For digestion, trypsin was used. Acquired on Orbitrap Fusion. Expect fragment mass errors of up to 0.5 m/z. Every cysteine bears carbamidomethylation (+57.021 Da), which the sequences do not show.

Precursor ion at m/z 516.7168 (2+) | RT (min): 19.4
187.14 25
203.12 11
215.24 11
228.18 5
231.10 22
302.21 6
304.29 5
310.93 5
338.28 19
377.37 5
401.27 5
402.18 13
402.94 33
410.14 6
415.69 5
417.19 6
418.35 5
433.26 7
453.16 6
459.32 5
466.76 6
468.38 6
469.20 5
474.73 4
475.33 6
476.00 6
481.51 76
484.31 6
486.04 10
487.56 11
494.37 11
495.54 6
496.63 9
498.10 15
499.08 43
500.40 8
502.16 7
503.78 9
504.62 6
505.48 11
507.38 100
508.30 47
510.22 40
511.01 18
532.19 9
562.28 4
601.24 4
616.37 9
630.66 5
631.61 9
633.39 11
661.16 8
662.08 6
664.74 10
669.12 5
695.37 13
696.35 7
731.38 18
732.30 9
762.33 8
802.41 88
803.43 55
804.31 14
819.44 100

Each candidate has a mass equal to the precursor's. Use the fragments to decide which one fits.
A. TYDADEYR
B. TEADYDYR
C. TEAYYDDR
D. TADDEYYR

Option B.

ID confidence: 0.98
What each peak is: p-H2O 2+ 507.38, y6 802.41, y6 13C 803.43, b2 231.10, y2 338.28, y5 731.38, b6 695.37, a2 203.12, y4 616.37, y5 13C 732.30, b6 13C 696.35, y3 453.16, b4 417.19, b3 302.21, b5-H2O 562.28